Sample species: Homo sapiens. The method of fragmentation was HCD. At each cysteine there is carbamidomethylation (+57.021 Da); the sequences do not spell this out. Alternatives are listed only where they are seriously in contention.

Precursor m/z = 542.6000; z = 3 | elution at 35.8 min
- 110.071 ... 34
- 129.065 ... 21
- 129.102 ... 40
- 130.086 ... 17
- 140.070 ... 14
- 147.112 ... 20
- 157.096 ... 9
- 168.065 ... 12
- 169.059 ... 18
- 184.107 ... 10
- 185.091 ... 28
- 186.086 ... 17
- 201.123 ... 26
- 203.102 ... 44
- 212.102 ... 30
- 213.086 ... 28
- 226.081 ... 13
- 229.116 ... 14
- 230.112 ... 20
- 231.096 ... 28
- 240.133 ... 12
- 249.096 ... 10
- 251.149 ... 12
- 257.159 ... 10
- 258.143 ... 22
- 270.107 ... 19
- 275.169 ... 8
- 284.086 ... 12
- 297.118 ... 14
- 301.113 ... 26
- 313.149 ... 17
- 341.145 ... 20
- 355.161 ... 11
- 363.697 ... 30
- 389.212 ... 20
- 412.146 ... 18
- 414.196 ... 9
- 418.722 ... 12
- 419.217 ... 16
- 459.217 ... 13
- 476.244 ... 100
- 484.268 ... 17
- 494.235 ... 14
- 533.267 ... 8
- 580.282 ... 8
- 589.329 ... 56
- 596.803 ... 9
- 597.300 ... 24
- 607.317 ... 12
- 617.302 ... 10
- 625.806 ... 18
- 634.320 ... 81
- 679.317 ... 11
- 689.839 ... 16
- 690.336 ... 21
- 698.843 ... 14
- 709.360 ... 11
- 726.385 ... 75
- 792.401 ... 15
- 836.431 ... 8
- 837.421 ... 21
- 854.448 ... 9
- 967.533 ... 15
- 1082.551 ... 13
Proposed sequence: GATEGQDLQHISNQK
How sure: near certain
Mods: none
Theoretical neutral mass: 1624.7805 Da
Precursor mass error: -1.4 ppm
Intensity explained: 80%
Cleavages seen: 12 of 14
Source protein: Aspartate-rich protein 1 (DRICH1, Q6PGQ1)
Observed mass: 1624.778 Da
Residues whose order the peaks leave open: G1-A2, G5-Q6
Matched peaks:
Imm-H	110.071
b(2)	129.065
y(1)-H2O	129.102
y(1)-NH3	130.086
y(1)	147.112
int(GQ)	186.086
int(IS)	201.123
int(TE-CO)	203.102
b(3)-H2O	212.102
int(TE-H2O)	213.086
int(DL)	229.116
b(3)	230.112
int(TE)	231.096
int(HI)	251.149
y(2)-H2O	257.159
y(2)-NH3	258.143
y(2)	275.169
int(GQD)	301.113
b(4)-H2O	341.145
y(6)^2	363.697
y(3)	389.212
int(GQDL)	414.196
y(7)-H2O^2	418.722
y(7)-NH3^2	419.217
y(4)-NH3	459.217
y(4)	476.244
y(8)^2	484.268
int(DLQH)	494.235
y(9)-NH3^2	533.267
y(5)	589.329
y(10)-H2O^2	596.803
y(10)-NH3^2	597.300
y(11)-NH3^2	625.806
y(11)^2	634.320
y(12)-H2O^2	689.839
y(12)-NH3^2	690.336
y(12)^2	698.843
y(6)-NH3	709.360
y(6)	726.385
y(7)-H2O	836.431
y(7)-NH3	837.421
y(7)	854.448
y(8)	967.533
y(9)	1082.551